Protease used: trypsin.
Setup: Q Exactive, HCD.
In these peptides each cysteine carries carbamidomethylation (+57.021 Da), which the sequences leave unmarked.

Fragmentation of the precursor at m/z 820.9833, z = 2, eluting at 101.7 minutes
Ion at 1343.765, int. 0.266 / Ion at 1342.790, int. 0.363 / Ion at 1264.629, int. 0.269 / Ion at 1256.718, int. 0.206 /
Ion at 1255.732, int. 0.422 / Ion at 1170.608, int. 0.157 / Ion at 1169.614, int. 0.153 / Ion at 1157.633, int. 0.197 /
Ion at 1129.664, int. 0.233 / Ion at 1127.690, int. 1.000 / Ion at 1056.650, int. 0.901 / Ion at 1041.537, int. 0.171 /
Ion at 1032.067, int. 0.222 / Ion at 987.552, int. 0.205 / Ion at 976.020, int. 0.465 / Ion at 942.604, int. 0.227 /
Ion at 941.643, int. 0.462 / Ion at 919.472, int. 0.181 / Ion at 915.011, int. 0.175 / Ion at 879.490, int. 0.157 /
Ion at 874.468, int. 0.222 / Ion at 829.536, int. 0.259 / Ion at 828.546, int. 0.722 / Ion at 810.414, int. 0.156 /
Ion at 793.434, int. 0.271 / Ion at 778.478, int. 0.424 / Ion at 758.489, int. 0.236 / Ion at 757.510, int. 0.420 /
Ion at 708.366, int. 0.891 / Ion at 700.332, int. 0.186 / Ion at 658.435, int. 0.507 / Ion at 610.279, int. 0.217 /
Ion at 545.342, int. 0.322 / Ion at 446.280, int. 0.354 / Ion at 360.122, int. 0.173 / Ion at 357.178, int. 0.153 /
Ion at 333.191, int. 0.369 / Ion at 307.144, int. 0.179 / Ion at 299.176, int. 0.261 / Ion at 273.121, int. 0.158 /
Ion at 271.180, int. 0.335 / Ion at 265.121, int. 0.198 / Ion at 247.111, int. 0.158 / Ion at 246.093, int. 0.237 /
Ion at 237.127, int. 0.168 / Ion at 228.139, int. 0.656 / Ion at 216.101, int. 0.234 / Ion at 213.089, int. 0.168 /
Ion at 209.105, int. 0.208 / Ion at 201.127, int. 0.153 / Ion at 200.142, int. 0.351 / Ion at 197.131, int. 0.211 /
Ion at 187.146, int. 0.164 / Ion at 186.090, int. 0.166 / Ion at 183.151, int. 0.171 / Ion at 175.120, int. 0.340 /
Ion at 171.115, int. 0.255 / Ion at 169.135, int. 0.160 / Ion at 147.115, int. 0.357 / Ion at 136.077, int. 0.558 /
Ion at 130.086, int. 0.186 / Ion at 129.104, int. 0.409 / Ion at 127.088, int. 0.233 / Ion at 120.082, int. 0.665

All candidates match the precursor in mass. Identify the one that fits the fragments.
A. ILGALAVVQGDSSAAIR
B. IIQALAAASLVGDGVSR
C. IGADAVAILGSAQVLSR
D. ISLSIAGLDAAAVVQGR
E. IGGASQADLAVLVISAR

E. Matched fragment ions of the b and y series: 1 for A, 1 for B, 3 for C, 2 for D and 14 for E.

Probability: 0.99
Peaks accounted for: 175.120 is y1; 333.191 is y3; 446.280 is y4; 545.342 is y5; 658.435 is y6; 757.510 is y7; 828.546 is y8; 941.643 is y9; 1056.650 is y10; 1127.690 is y11; 1255.732 is y12; 1342.790 is y13; 171.115 is b2; 228.139 is b3; 299.176 is b4; 700.332 is b8; 200.142 is a3; 271.180 is a4; 186.090 is internal GGA; 216.101 is internal GAS; 273.121 is internal GGAS